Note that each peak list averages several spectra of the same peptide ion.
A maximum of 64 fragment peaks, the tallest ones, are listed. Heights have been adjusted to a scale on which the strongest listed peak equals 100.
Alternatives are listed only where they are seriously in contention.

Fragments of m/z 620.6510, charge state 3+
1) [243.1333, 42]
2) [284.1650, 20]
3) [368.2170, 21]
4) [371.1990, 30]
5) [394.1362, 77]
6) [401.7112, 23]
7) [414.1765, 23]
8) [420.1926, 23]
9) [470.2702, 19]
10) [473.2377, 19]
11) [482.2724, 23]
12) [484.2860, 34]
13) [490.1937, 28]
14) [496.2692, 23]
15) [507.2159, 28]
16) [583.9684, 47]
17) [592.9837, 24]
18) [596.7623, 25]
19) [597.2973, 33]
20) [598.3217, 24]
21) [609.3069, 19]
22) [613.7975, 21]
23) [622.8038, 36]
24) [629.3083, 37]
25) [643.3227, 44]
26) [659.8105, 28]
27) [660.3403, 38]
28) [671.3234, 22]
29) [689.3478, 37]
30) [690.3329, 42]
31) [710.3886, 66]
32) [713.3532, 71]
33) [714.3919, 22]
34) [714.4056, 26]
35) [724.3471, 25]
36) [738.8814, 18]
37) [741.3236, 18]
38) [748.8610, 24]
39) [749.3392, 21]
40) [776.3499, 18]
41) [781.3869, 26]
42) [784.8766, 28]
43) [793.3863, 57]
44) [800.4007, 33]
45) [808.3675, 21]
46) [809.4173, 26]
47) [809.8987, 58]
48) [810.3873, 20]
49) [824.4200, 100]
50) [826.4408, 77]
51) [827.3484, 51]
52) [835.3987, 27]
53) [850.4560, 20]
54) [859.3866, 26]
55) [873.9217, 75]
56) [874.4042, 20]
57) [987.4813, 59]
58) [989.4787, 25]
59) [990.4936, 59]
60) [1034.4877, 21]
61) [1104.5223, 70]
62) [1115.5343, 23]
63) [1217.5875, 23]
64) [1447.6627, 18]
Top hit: IEGLETLDYLDNLSHK - 99%
PTMs: none
Explained intensity: 32%
Bonds covered: 13 of 15
Labelled peaks:
1) [243.1333, 42] (b2)
2) [284.1650, 20] (y2)
3) [368.2170, 21] (?)
4) [371.1990, 30] (y3)
5) [394.1362, 77] (?)
6) [401.7112, 23] (?)
7) [414.1765, 23] (?)
8) [420.1926, 23] (?)
9) [470.2702, 19] (?)
10) [473.2377, 19] (?)
11) [482.2724, 23] (?)
12) [484.2860, 34] (y4)
13) [490.1937, 28] (?)
14) [496.2692, 23] (?)
15) [507.2159, 28] (?)
16) [583.9684, 47] (?)
17) [592.9837, 24] (?)
18) [596.7623, 25] (?)
19) [597.2973, 33] (?)
20) [598.3217, 24] (y5)
21) [609.3069, 19] (y10 2+)
22) [613.7975, 21] (?)
23) [622.8038, 36] (?)
24) [629.3083, 37] (?)
25) [643.3227, 44] (b6)
26) [659.8105, 28] (y11 2+)
27) [660.3403, 38] (?)
28) [671.3234, 22] (?)
29) [689.3478, 37] (?)
30) [690.3329, 42] (?)
31) [710.3886, 66] (?)
32) [713.3532, 71] (y6)
33) [714.3919, 22] (?)
34) [714.4056, 26] (?)
35) [724.3471, 25] (y12 2+)
36) [738.8814, 18] (?)
37) [741.3236, 18] (?)
38) [748.8610, 24] (?)
39) [749.3392, 21] (?)
40) [776.3499, 18] (?)
41) [781.3869, 26] (?)
42) [784.8766, 28] (?)
43) [793.3863, 57] (?)
44) [800.4007, 33] (y14-H2O 2+)
45) [808.3675, 21] (?)
46) [809.4173, 26] (y14 2+)
47) [809.8987, 58] (?)
48) [810.3873, 20] (?)
49) [824.4200, 100] (?)
50) [826.4408, 77] (y7)
51) [827.3484, 51] (?)
52) [835.3987, 27] (?)
53) [850.4560, 20] (?)
54) [859.3866, 26] (?)
55) [873.9217, 75] (y15 2+)
56) [874.4042, 20] (?)
57) [987.4813, 59] (?)
58) [989.4787, 25] (y8)
59) [990.4936, 59] (?)
60) [1034.4877, 21] (b9)
61) [1104.5223, 70] (y9)
62) [1115.5343, 23] (?)
63) [1217.5875, 23] (y10)
64) [1447.6627, 18] (y12)

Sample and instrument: The material is from Zea mays. Fragmentation mode: CID.